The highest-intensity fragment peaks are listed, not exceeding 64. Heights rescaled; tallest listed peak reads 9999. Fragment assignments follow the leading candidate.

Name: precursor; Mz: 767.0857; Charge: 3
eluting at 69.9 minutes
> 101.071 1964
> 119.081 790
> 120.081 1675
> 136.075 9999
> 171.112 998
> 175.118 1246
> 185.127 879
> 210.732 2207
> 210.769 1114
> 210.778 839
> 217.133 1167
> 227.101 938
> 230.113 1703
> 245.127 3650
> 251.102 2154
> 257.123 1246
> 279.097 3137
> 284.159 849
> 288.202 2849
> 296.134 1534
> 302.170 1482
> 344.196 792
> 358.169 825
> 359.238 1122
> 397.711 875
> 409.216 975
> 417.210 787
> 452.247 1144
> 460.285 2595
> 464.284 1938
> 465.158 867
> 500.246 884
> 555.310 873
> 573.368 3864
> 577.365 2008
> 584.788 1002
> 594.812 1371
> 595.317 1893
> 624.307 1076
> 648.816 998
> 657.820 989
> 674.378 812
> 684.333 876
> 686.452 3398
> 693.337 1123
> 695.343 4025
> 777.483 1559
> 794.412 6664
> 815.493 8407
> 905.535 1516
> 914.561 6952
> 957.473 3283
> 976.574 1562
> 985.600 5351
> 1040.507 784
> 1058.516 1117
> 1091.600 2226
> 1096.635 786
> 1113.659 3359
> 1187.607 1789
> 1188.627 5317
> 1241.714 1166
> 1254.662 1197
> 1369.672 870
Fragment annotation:
175.118 y1 +R
288.202 y2 +L
359.238 y3 +A
460.285 y4 +T
573.368 y5 +L
686.452 y6 +I
815.493 y7 +E
914.561 y8 +V
985.600 y9 +A
1113.659 y10 +Q
1241.714 y11 +Q
296.134 b3 +TGH
409.216 b4 +L
624.307 b6 +SQ
695.343 b7 +A
794.412 b8 +V
397.711 b8²⁺
957.473 b9 +Y
1058.516 b10 +T
657.820 b12²⁺ +QQ
693.337 b13²⁺ +A
1096.635 y10-NH3
1040.507 b10-H2O
584.788 b11-H2O²⁺
648.816 b12-H2O²⁺
684.333 b13-H2O²⁺
171.112 internal-AV
185.127 internal-AL
230.113 internal-TQ
257.123 internal-QQ
358.169 internal-TQQ
101.071 imm. Q
136.075 imm. Y
Proposed sequence: TGHLSQAVYTQQAVEILTALR
Certainty: 0.99
Modifications: none; Molecular formula: C101H167N29O32; Theoretical neutral mass: 2298.2332 Da; Mass error: +0.9 ppm; Backbone bonds with an ion: 17 of 20; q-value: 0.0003; Order not shown by the fragments: T1-H3, S5-Q6

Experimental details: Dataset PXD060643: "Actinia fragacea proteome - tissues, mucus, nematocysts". The sample was prepared from Actinia fragacea. Enzymatic digestion was performed using trypsin. The instrument used was Q Exactive HF.